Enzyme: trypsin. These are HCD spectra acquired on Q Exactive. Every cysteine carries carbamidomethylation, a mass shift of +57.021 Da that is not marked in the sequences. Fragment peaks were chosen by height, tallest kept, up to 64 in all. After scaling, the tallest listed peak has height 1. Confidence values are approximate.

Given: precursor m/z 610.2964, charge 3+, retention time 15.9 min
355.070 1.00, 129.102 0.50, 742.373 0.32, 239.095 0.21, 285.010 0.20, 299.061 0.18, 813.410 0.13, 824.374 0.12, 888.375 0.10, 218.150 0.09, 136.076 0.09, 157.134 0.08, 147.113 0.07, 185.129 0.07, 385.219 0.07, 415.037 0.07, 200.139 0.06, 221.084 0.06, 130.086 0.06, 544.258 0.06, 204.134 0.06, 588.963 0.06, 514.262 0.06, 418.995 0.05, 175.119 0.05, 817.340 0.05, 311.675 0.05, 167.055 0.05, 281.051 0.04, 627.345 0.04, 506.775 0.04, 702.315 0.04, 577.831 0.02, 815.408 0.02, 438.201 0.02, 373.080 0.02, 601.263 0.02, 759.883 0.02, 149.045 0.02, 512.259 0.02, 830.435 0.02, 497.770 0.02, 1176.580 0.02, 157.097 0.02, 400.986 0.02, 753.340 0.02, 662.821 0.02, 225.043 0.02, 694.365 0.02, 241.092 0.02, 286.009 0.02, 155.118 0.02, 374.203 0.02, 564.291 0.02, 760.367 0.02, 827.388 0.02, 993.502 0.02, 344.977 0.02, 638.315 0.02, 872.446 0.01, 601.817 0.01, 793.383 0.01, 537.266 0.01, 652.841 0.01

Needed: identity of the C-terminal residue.
K (lysine).

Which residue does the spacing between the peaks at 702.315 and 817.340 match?
Gap: 115.025 | Match: aspartate (D) | Residue mass: 115.027

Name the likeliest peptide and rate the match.
RIDELDAKADTYSM[Oxidation]GK
Probability: 99%

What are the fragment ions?
- y1-H2O, 129.102
- b6, 742.373
- b7, 813.410
- y8-CH4SO, 824.374
- y8, 888.375
- Imm-Y, 136.076
- y1, 147.113
- b3, 385.219
- y1-NH3, 130.086
- y10^2, 544.258
- y2, 204.134
- parent-CH4SO^3, 588.963
- b4, 514.262
- y7, 817.340
- b5, 627.345
- b9^2, 506.775
- y6, 702.315
- y4, 438.201
- y5, 601.263
- y10-CH4SO^2, 512.259
- b9-H2O^2, 497.770
- y7-CH4SO, 753.340
- y4-CH4SO, 374.203
- b10^2, 564.291
- y6-CH4SO, 638.315
- y5-CH4SO, 537.266

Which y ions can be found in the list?
y1, y2, y4, y5, y6, y7, y8 and y10.

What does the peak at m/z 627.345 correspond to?
Peak at m/z 627.345, assigned b5: the first 5 residues (RIDEL), charge 1+.

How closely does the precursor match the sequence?
The expected m/z is 610.2964, making the error +0.1 ppm.